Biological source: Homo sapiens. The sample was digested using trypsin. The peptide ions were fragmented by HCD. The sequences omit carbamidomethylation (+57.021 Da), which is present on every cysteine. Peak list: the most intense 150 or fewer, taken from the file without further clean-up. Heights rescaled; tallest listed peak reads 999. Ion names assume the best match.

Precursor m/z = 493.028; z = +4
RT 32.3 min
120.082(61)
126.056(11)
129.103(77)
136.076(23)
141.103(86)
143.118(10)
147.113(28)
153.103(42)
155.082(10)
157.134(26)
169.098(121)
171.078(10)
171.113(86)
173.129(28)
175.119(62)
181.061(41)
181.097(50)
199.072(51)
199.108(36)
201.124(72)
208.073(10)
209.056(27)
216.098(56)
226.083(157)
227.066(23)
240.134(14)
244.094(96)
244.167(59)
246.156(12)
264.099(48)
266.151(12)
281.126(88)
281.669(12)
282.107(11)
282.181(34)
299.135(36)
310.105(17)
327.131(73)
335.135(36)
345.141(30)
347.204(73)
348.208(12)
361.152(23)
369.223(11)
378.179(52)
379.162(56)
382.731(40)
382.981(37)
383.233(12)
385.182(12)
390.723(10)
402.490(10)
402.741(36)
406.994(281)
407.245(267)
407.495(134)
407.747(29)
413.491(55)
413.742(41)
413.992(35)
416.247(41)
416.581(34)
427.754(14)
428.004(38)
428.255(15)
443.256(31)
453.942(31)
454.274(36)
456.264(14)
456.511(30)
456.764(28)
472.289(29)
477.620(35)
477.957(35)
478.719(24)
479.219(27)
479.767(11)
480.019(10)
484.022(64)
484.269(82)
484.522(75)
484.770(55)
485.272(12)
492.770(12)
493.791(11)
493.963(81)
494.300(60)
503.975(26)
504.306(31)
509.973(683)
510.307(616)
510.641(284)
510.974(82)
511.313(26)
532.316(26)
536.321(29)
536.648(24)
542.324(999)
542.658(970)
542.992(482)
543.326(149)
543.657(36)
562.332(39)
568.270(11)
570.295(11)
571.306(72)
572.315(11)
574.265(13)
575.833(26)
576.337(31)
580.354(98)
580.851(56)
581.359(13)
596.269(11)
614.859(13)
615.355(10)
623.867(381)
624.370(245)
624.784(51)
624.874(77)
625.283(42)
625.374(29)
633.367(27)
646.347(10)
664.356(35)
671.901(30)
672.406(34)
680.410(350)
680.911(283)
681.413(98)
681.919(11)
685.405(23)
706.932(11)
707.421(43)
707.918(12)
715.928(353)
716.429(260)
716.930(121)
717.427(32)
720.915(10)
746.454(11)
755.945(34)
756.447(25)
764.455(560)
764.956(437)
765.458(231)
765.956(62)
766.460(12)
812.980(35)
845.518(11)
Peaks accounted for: 141.10 -> PA-28 internal | 169.10 -> PA internal | 171.11 -> TP-28 internal | 173.13 -> LS-28 internal | 175.12 -> y1 | 181.10 -> TP-18 internal | 199.11 -> TP internal | 201.12 -> LS internal | 216.10 -> a2 | 226.08 -> b2-18 | 227.07 -> b2-17 | 244.09 -> b2 | 246.16 -> y2 | 266.15 -> PPA internal | 281.67 -> y5(2+) | 282.18 -> PAL internal | 327.13 -> b3-18 | 345.14 -> b3 | 347.20 -> y3 | 348.21 -> y3 M+1 | 406.99 -> y16(4+) | 407.25 -> y16(4+) M+1 | 407.50 -> y16(4+) M+2 | 407.75 -> y16(4+) M+3 | 416.25 -> y12(3+) | 416.58 -> y12(3+) M+1 | 453.94 -> y13(3+) | 454.27 -> y13(3+) M+1 | 477.62 -> y14(3+) | 477.96 -> y14(3+) M+1 | 509.97 -> y15(3+) | 510.31 -> y15(3+) M+1 | 510.64 -> y15(3+) M+2 | 510.97 -> y15(3+) M+3 | 542.32 -> y16(3+) | 542.66 -> y16(3+) M+1 | 542.99 -> y16(3+) M+2 | 543.33 -> y16(3+) M+3 | 562.33 -> y5 | 580.35 -> y11(2+) | 580.85 -> y11(2+) M+1 | 614.86 -> y12-18(2+) | 615.36 -> y12-18(2+) M+1 | 623.87 -> y12(2+) | 624.37 -> y12(2+) M+1 | 624.87 -> y12(2+) M+2 | 625.37 -> y12(2+) M+3 | 633.37 -> y6 | 671.90 -> y13-17(2+) | 672.41 -> y13-17(2+) M+1 | 680.41 -> y13(2+) | 680.91 -> y13(2+) M+1 | 681.41 -> y13(2+) M+2 | 681.92 -> y13(2+) M+3 | 707.42 -> y14-17(2+) | 707.92 -> y14-17(2+) M+1 | 715.93 -> y14(2+) | 716.43 -> y14(2+) M+1 | 716.93 -> y14(2+) M+2 | 717.43 -> y14(2+) M+3 | 746.45 -> y7 | 755.95 -> y15-17(2+) | 756.45 -> y15-17(2+) M+1 | 764.46 -> y15(2+) | 764.96 -> y15(2+) M+1 | 765.46 -> y15(2+) M+2 | 765.96 -> y15(2+) M+3 | 812.98 -> y16(2+) | 845.52 -> y8
Putative peptide: ENTPPALSGTRVLASKTAR (99%)
Modifications: none
Monoisotopic mass: 1968.0752 Da
Intensity explained: 81%
Bonds covered: 14 of 18
Neutral mass: 1968.083 Da
Order not shown by the fragments: E1-N2, G9-R11, S15-K16